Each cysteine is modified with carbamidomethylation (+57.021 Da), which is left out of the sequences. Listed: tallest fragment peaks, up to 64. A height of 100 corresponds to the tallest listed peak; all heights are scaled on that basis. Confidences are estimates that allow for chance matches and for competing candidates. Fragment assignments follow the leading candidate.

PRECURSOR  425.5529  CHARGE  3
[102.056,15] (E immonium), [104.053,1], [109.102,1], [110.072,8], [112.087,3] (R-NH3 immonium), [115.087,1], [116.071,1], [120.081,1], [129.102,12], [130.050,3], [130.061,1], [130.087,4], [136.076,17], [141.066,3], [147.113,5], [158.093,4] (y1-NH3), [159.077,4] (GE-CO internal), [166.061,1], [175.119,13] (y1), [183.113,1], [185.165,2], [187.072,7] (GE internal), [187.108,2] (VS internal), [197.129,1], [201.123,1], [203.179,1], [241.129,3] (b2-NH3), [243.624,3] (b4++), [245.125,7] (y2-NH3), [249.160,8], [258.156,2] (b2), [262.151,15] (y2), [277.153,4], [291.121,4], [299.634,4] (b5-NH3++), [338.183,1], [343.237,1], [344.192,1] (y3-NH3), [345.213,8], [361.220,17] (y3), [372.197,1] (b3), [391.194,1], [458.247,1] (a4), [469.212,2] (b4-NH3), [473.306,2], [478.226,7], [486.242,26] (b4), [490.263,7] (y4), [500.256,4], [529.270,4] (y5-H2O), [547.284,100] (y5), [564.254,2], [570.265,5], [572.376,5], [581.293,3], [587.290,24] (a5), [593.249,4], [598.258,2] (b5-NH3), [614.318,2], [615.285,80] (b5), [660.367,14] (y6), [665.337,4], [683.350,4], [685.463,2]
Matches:
1) TRNNEIGEVSR, 99%
PTMs: none
Molecular formula: C50H87N19O20
Theoretical neutral mass: 1273.6375 Da
Error: -0.5 ppm
Explained intensity: 73%
Bond coverage: 9 of 10
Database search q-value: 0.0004
Protein match: RNA-binding protein, putative (Tb09.211.0560, Q38EA2)
Protein positions: 72-82
Organism: Trypanosoma brucei
Neutral mass: 1273.637 Da
Order not fixed by the main ion series: T1-R2

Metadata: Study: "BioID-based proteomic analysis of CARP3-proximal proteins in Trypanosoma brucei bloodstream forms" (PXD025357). Origin (species): Trypanosoma brucei. Conditions of this sample: material: cells; time: bloodstream form. Cleaved with trypsin. Measurements were performed with Q Exactive as the instrument. The peak lists were processed by MaxQuant, which moves fragments of known charge to their 1+ m/z.